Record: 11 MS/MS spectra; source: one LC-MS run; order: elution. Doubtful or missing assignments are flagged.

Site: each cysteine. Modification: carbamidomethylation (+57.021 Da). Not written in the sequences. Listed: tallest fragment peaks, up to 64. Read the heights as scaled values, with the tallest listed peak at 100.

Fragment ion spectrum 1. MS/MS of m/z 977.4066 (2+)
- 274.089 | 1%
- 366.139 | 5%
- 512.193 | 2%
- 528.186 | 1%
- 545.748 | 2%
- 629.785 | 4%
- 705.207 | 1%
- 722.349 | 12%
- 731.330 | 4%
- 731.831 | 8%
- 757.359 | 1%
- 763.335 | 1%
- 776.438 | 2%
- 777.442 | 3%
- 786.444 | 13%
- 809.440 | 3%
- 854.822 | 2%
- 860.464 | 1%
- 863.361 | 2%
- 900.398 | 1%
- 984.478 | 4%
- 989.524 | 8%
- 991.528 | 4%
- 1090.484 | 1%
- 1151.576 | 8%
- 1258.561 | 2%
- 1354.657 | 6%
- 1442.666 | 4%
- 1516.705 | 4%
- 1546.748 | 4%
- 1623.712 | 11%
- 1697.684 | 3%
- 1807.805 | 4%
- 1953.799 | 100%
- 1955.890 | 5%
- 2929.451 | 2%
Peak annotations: {"y6": 722.349, "y8 +YV": 984.478, "b7": 705.207, "b15++": 854.822, "y12-H2O++": 731.330, "y12-NH3++": 731.831, "parent": 1953.799}
Peptide call: AGECGDDQHYVSTCQVK
Match probability: 0.90

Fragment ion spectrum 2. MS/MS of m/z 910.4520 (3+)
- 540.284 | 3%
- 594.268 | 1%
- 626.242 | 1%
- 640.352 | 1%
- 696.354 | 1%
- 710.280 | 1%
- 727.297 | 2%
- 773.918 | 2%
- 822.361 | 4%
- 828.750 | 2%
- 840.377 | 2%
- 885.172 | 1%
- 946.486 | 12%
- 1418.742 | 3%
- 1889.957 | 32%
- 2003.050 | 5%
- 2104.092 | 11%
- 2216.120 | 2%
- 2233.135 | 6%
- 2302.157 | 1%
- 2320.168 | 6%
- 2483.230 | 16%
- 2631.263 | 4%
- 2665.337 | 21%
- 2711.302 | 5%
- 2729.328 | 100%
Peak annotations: {"y5": 640.352, "y9++": 540.284, "y12 +PIE": 1418.742, "y13++ +K": 773.918, "y16 +PMD": 1889.957, "y17 +I": 2003.050, "y18 +T": 2104.092, "y19 +E": 2233.135, "y20 +S": 2320.168, "y21 +Y": 2483.230, "b5": 626.242, "b6 +T": 727.297, "b7 +I": 840.377, "y19-NH3": 2216.120, "y20-H2O": 2302.157, "b7-H2O": 822.361, "parent": 2729.328}
Peptide call: VM(ox)YSETIPMDKPIEARPDSHIQR
Match probability: 0.90

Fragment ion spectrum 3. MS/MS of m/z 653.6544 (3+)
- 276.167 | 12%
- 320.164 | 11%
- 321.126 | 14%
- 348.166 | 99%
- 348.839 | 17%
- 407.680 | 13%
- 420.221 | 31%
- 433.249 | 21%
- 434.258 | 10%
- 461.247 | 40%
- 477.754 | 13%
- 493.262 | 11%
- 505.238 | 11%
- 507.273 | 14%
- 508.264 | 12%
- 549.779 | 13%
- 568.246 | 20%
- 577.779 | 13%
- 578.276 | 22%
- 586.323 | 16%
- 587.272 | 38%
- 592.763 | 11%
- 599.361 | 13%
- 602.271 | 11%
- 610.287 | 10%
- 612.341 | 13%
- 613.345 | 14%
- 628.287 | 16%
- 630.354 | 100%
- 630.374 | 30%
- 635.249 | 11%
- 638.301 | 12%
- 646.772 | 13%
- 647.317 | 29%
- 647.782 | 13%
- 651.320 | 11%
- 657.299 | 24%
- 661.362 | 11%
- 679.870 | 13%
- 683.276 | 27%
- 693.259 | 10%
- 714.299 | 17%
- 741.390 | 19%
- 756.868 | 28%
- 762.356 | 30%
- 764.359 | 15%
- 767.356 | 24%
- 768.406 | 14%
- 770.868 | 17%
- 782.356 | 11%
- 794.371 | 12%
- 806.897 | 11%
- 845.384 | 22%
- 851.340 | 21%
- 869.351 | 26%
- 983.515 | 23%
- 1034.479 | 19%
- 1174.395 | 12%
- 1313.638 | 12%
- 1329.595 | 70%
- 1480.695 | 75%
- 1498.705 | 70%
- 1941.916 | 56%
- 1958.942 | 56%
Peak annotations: {"y3 +WSK": 420.221, "y5 +PL": 630.354, "y12": 1498.705, "b3 +(pyro)-QVH": 348.166, "b4 +L": 461.247, "b6 +WD": 762.356, "b11": 1329.595, "y6-NH3": 741.390, "y12-H2O": 1480.695, "b10-NH3++": 592.763, "parent": 1958.942}
Peptide call: (pyro)-QVHLWDTNSHQPLWSK
Match probability: 0.90

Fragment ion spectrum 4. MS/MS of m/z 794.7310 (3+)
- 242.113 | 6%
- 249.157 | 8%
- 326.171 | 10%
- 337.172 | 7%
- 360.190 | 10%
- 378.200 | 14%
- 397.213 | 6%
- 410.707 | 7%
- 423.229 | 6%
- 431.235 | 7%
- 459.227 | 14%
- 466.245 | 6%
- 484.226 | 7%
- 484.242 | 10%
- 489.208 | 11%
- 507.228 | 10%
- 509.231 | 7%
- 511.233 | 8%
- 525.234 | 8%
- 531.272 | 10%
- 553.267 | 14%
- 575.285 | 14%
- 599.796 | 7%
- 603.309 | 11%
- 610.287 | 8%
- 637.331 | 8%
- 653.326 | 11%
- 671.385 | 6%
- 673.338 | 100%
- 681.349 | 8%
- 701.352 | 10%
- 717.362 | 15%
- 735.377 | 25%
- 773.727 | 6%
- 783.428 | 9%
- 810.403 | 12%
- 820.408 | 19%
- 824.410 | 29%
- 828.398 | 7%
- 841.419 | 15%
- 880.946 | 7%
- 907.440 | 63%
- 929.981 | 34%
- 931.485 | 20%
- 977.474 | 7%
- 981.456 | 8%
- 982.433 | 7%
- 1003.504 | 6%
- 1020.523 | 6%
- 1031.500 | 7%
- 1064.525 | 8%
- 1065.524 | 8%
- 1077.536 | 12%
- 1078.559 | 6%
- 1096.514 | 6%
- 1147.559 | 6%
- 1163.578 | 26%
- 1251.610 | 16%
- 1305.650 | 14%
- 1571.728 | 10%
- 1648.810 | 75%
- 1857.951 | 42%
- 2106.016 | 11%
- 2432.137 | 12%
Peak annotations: {"y5": 673.338, "y5++": 337.172, "y6 +F": 820.408, "y6++": 410.707, "y7 +S": 907.440, "y8 +L": 1020.523, "y9 +G": 1077.536, "y11 +SS": 1251.610, "y15++": 824.410, "y16++ +I": 880.946, "y17 +P": 1857.951, "y19 +TM(ox)": 2106.016, "b3 +YLT": 378.200, "b4 +M(ox)": 525.234, "b6 +PI": 735.377, "b8 +PV": 931.485, "b12": 1305.650, "y8-NH3": 1003.504, "y10-NH3": 1147.559, "y12-NH3++": 653.326, "b3-H2O": 360.190, "b4-H2O": 507.228, "b6-H2O": 717.362, "a2": 249.157, "int. PVE": 326.171, "int. LTM(ox)P": 459.227, "int. PVEAS": 484.242}
Peptide call: YLTM(ox)PIPVEASSGLSFPTHYR
Match probability: 0.99

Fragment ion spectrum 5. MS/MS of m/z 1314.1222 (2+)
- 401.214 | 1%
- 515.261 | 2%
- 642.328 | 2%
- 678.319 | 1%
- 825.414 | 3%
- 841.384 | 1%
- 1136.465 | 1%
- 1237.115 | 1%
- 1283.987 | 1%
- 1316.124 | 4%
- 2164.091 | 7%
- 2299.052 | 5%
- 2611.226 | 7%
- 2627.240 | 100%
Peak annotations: {"y3 +PER": 401.214, "y4 +N": 515.261, "y5 +Y": 678.319, "y6 +Y": 841.384, "y20": 2299.052, "b8-NH3": 825.414, "parent": 2627.240}
Peptide call: QISPM(ox)GLVQPAAAEVYDYYNPER
Match probability: 0.60

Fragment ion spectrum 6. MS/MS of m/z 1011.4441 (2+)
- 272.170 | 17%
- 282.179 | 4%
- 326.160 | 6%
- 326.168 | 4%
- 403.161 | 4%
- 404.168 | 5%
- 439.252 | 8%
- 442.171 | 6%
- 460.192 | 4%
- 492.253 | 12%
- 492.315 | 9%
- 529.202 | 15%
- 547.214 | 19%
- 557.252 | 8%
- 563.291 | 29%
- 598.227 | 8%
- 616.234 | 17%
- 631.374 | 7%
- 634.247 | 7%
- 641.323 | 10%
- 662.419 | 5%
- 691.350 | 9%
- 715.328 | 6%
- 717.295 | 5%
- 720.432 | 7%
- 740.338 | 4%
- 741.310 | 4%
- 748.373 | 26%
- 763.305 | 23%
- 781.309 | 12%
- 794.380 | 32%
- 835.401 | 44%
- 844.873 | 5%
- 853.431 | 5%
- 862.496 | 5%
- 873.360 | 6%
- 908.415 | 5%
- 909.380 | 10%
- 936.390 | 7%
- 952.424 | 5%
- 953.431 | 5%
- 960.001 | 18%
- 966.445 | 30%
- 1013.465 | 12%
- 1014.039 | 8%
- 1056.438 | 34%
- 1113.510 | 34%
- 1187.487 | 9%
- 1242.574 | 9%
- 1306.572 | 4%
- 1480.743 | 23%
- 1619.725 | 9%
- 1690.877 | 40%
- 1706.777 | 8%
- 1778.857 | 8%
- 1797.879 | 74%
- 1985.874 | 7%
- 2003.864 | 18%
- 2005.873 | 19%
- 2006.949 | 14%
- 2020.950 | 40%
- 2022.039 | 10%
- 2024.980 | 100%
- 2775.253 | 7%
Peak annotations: {"y2 +PR": 272.170, "y4 +GY": 492.253, "y5 +A": 563.291, "y6 +Q": 691.350, "y7 +G": 748.373, "y8 +S": 835.401, "y9 +M": 966.445, "y10 +F": 1113.510, "y10++": 557.252, "y15": 1619.725, "y16 +S": 1706.777, "b4": 403.161, "b6 +GS": 547.214, "b7 +S": 634.247, "b8 +F": 781.309, "b9 +Q": 909.380, "b10 +F": 1056.438, "b11 +M": 1187.487, "y16-H2O++": 844.873, "b5-H2O": 442.171, "b6-H2O": 529.202, "b7-H2O": 616.234, "b8-H2O": 763.305}
Peptide call: (pyro)-QGFSGSSFQFMSGQAGYPR
Match probability: 0.99

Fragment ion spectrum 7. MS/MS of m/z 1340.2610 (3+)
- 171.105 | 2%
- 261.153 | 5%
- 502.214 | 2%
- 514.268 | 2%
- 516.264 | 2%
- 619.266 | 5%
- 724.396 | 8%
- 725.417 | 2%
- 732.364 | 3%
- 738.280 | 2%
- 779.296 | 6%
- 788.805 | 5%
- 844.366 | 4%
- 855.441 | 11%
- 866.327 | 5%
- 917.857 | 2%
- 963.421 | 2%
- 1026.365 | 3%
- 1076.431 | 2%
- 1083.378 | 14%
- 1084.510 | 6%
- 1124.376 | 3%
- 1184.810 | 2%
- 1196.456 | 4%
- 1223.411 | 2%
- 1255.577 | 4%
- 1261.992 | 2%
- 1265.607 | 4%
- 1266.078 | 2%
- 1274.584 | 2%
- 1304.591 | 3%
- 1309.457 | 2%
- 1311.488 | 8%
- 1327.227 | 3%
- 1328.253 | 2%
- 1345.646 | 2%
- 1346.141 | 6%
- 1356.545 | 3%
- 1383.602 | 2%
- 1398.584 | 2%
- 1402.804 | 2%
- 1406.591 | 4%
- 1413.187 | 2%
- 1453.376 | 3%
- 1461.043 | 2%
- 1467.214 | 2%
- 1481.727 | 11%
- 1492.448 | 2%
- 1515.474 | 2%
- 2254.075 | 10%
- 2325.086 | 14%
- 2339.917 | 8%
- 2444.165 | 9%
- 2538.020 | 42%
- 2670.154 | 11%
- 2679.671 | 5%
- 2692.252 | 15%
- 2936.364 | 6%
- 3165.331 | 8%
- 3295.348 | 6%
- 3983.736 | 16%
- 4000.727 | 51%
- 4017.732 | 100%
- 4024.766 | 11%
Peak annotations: {"y2 +NK": 261.153, "y5 +DNE": 619.266, "y6 +C": 779.296, "y7 +S": 866.327, "y8 +C": 1026.365, "y9 +G": 1083.378, "y10 +L": 1196.456, "y11 +D": 1311.488, "y16++": 917.857, "y19++ +DTT": 1076.431, "y21 +TS": 2339.917, "y23 +PT": 2538.020, "y30": 3295.348, "b5": 514.268, "b7 +PI": 724.396, "b8 +M": 855.441, "b14": 1481.727, "b24": 2444.165, "b28": 2936.364, "b23-H2O": 2325.086, "int. PTTSD": 502.214}
Peptide call: APPFTPIMPEEVTAPTTSDTTSATTYDLGCSCDNENK
Match probability: 0.90

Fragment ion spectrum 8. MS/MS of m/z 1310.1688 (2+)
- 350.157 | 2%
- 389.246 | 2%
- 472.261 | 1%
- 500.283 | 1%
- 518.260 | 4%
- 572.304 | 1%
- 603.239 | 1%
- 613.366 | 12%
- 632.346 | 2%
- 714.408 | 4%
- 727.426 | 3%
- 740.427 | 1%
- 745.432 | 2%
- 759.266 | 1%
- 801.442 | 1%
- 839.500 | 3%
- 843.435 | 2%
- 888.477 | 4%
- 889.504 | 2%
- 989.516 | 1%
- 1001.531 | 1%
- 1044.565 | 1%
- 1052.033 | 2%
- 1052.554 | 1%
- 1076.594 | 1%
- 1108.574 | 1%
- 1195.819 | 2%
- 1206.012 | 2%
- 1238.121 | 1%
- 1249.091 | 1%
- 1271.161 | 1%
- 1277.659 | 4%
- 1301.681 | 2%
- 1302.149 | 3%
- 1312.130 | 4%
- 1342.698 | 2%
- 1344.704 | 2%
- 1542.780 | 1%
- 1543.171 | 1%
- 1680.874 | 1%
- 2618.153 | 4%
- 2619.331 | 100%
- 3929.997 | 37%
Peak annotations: {"y5": 613.366, "y6 +T": 714.408, "y7 +S": 801.442, "y8 +S": 888.477, "y10 +GV": 1044.565, "y13 +PNS": 1342.698, "b5": 518.260, "b12": 1277.659, "b8-H2O": 839.500, "parent-NH3++": 1301.681, "parent": 2619.331}
Peptide call: SVSMIILLTDGM(ox)PNSGVSSTPQIQK
Match probability: 0.90

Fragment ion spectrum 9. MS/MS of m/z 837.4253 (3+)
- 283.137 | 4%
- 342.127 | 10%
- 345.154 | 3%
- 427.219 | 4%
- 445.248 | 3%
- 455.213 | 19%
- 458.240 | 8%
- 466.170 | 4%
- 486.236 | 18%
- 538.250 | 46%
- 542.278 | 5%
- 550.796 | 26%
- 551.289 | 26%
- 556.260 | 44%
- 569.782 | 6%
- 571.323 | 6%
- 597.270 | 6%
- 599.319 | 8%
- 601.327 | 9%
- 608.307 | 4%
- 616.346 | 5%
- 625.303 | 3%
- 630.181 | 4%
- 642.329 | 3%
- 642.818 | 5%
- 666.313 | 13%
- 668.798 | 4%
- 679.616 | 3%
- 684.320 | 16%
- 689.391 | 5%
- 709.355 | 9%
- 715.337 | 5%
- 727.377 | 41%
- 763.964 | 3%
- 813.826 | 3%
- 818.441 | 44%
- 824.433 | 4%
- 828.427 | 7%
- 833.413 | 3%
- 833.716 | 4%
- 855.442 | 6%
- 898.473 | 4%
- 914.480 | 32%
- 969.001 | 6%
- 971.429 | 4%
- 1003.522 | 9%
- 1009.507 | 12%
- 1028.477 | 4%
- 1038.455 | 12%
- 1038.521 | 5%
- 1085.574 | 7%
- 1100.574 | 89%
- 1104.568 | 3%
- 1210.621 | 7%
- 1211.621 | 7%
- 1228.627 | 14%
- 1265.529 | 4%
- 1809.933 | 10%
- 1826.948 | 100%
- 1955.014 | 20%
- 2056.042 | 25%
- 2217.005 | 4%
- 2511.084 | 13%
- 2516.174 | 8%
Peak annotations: {"y5": 608.307, "y7 +PL": 818.441, "y9 +GQ": 1003.522, "y10 +P": 1100.574, "y10++": 550.796, "y11 +Q": 1228.627, "y17": 1826.948, "y18 +Q": 1955.014, "y19 +T": 2056.042, "b3 +(pyro)-QTE": 342.127, "b4 +L": 455.213, "b5 +T": 556.260, "b6 +Q": 684.320, "y10-NH3++": 542.278, "y11-H2O": 1210.621, "y11-NH3": 1211.621, "y15-NH3++": 828.427, "y17-NH3": 1809.933, "y18-H2O++": 969.001, "b5-H2O": 538.250, "b6-H2O": 666.313, "b10-H2O": 1038.455, "a4": 427.219, "int. QPG": 283.137, "int. SMIL": 445.248, "int. PGSMI": 486.236, "int. PGSMIL": 599.319}
Peptide call: (pyro)-QTELTQPGSMILQPGQPLTLSCK
Match probability: 0.90

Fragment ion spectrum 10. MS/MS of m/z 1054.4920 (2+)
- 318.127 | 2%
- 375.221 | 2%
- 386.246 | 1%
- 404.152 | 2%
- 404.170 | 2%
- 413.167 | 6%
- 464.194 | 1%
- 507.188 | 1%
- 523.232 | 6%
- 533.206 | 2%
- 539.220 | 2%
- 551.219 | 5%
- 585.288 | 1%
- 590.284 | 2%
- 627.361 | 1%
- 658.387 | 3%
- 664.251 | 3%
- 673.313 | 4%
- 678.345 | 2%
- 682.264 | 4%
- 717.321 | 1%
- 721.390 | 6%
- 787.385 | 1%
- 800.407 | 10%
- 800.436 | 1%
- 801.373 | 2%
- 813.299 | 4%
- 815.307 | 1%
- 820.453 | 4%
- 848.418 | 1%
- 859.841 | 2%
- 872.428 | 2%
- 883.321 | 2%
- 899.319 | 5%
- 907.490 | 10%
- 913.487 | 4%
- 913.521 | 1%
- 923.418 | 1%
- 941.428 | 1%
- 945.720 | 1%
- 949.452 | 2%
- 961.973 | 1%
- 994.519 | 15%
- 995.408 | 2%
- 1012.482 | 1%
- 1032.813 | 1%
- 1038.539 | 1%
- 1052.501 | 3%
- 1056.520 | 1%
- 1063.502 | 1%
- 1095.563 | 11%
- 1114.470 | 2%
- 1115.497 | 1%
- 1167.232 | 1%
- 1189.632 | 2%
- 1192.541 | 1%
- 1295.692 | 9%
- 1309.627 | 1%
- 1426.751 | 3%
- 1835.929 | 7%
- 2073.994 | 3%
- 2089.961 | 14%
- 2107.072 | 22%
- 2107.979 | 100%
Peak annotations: {"y6": 721.390, "y7 +V": 820.453, "y8 +S": 907.490, "y9 +S": 994.519, "y10 +T": 1095.563, "y12 +SL": 1295.692, "y13 +M": 1426.751, "y15++ +WM": 872.428, "b5": 551.219, "b6 +M": 682.264, "b7 +M": 813.299, "b10 +SLT": 1114.470, "b5-H2O": 533.206, "b6-H2O": 664.251, "b9-H2O": 995.408, "a5": 523.232, "parent": 2107.979, "int. YGGW": 464.194}
Peptide call: SYGGWMMSLTSSVNSM(ox)LLK
Match probability: 0.99
Likely co-fragmented peptide: LASPVSFSEYILPACLPSR (2+), giving y7 800.407, y8 913.487, y10 1189.632, y16 1835.929

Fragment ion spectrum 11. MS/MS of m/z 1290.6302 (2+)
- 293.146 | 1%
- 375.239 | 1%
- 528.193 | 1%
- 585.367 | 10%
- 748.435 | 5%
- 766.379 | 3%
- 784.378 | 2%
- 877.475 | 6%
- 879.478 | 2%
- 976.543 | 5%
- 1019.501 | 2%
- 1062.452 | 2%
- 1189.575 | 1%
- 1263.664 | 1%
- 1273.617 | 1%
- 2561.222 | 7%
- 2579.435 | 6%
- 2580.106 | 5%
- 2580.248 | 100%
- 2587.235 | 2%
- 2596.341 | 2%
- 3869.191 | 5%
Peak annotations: {"y3 +SLR": 375.239, "y5 +PI": 585.367, "y6 +Y": 748.435, "y7 +E": 877.475, "y8 +V": 976.543, "y20++": 1189.575, "b7": 784.378, "b9 +MM(ox)": 1062.452, "b7-H2O": 766.379, "parent": 2580.248}
Peptide call: TTYFGTIMM(ox)M(ox)NPALVEYPISLR
Match probability: 0.50
Runners-up: TTYFGTIM(ox)MM(ox)NPALVEYPISLR (0.35)
Same sequence; the site is what is uncertain.

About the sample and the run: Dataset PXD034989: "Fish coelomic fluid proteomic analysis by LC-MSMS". Digestion enzyme: trypsin. Recorded on timsTOF Pro.